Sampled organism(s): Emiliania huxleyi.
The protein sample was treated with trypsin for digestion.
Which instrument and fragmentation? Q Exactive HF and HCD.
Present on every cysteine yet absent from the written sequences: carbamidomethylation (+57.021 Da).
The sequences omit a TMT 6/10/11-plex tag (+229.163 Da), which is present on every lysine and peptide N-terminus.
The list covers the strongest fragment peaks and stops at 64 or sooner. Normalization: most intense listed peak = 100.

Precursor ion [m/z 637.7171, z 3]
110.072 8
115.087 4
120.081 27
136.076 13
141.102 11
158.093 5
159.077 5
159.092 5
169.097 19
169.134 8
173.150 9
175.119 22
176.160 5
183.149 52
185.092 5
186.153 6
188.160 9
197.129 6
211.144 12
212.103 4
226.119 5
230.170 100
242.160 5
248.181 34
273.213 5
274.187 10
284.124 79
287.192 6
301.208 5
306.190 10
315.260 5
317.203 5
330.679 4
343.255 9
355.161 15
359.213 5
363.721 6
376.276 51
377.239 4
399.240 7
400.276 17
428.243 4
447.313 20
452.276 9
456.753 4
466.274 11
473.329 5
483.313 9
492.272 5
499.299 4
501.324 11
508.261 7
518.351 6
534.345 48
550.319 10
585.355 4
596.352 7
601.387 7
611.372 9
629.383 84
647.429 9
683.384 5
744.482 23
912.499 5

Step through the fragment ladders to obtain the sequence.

Precursor neutral mass is 1910.129 Da (m/z 637.7171, charge state 3+).

y series, C-terminal end first, starting from the mass of water plus a proton (19.018):
y1 376.276: +357.258 = K(+229.16)
y2 447.313: +71.037 = A
y3 534.345: +87.032 = S
y4 647.429: +113.084 = L/I
y5 744.482: +97.053 = P
What is left from the last y ion to MH+: 1166.65 = a stretch that the mass alone does not identify

b-ion ladder, read starting at the N-terminus, from a single proton (1.007):
b1 287.192: +286.185 = G with the terminal +229.16
b2 400.276: +113.084 = L/I
b3 501.324: +101.048 = T
b4 629.383: +128.059 = Q
b? 912.499: +283.116 = a gap consistent with P + W

Given the precursor mass, the b ion at 912.499 and the y ion at 744.482 break bonds that are 255.16 apart: a gap consistent with R + V

Together the steps give GLTQ{283.116}{255.16}PLSAK, with each open stretch written as its mass. Mass does not tell L from I, so L stands for either.

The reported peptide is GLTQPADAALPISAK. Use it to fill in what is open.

Gap 283.116 -> PAD (283.117)
Gap 255.16 -> AAL (255.158)
Peptide mass: 1910.124 Da (calculated).

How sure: confident
Assignments: 376.276 -> y1 | 447.313 -> y2 | 534.345 -> y3 | 647.429 -> y4 | 744.482 -> y5 | 287.192 -> b1 | 400.276 -> b2 | 501.324 -> b3 | 629.383 -> b4 | 912.499 -> b7 | 483.313 -> b3-H2O | 611.372 -> b4-H2O | 473.329 -> a3 | 601.387 -> a4 | 284.124 -> PAD internal | 355.161 -> PADA internal | 230.170 -> intact tag